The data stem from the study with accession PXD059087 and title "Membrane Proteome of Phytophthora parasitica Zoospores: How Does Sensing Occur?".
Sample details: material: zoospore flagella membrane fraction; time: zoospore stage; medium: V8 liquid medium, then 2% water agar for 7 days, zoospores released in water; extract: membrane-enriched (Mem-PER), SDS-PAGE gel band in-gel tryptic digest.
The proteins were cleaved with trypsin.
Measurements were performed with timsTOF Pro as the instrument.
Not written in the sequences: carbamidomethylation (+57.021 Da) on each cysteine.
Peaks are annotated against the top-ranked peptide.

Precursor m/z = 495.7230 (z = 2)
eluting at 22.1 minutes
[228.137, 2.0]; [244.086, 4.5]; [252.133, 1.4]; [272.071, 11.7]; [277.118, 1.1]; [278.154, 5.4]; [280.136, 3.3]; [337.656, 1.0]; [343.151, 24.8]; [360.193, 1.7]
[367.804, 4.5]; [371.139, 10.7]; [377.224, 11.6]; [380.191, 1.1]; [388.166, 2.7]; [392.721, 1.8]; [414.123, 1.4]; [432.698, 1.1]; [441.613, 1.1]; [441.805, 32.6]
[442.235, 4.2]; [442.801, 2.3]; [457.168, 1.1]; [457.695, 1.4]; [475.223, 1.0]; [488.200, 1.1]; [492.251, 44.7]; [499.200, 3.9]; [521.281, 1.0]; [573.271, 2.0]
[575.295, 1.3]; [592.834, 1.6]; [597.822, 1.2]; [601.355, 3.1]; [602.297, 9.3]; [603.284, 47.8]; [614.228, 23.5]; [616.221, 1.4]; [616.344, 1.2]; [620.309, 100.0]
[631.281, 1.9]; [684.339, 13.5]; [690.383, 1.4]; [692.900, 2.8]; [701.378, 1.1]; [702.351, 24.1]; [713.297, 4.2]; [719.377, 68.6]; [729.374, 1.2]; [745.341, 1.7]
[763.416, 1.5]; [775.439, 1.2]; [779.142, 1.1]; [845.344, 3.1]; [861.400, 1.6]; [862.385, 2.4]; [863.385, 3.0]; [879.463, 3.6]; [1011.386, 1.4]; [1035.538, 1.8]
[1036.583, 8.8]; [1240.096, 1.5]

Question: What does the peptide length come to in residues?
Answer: Number of residues: 8.

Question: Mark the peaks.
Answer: 278.154 = y2 +MK, 377.224 = y3 +V, 492.251 = y4 +D, 620.309 = y5 +Q, 719.377 = y6 +V, 360.193 = y6^2+, 272.071 = b2 +(pyro)-QC, 371.139 = b3 +V, 499.200 = b4 +Q, 614.228 = b5 +D, 713.297 = b6 +V, 475.223 = y4-NH3, 602.297 = y5-H2O, 603.284 = y5-NH3, 702.351 = y6-NH3, 861.400 = y7-H2O, 862.385 = y7-NH3, 228.137 = int. VQ, 388.166 = int. CVQ, 442.235 = int. VQDV

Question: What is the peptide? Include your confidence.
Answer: (pyro)-QCVQDVMK (confidence 99%)

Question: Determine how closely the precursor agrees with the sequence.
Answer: Calculated m/z 495.7228 implies an error of +0.4 ppm.

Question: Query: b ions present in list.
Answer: b2, b3, b4, b5 and b6.

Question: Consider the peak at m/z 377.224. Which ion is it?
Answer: m/z 377.224 is y3: the last 3 residues (VMK), charge 1+.

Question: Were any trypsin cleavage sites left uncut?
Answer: Missed sites: 0.